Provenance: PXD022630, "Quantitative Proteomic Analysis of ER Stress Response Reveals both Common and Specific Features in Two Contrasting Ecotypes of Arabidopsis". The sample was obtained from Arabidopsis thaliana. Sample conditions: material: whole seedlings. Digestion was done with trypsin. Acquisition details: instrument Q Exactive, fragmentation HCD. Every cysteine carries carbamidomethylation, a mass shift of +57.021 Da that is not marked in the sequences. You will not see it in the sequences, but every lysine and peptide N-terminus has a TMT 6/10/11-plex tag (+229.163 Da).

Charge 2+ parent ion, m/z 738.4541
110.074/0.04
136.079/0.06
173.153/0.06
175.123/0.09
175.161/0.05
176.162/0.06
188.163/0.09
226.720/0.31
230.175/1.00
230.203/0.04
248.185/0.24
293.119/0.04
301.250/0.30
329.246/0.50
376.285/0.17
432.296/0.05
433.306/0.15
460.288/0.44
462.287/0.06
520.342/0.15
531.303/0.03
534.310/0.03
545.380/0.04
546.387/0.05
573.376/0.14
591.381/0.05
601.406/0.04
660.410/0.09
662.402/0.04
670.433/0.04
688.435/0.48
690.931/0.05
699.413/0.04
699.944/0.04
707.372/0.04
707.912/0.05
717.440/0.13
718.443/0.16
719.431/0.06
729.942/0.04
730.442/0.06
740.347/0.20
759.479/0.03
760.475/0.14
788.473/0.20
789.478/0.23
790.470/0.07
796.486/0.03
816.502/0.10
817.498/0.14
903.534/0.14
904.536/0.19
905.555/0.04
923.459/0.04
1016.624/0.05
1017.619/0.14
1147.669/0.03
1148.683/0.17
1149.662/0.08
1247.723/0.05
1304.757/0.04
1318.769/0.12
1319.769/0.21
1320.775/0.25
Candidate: VMISGAPASGK (99%)
Chemical formula: C59[13C]8H116N14[15N]2O18S | Theoretical neutral mass: 1474.8583 Da | Precursor mass error: +23.9 ppm | Backbone bonds with an ion: 10 of 10 | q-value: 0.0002
Matched peaks: cleaved tag = 230.175, a1 = 301.250, b1 = 329.246, y1 = 376.285, a2 = 432.296, y2 = 433.306, b2 = 460.288, y3 = 520.342, a3 = 545.380, b3 = 573.376, y4 = 591.381, b4 = 660.410, y5-H2O = 670.433, y5 = 688.435, b5-H2O = 699.413, b5 = 717.440, precursor-NH3++ = 729.942, precursor-NH3++ iso1 = 730.442, y6 = 759.479, a6 = 760.475, b6 = 788.473, y7 = 816.502, y8 = 903.534, y9 = 1016.624, y10 = 1147.669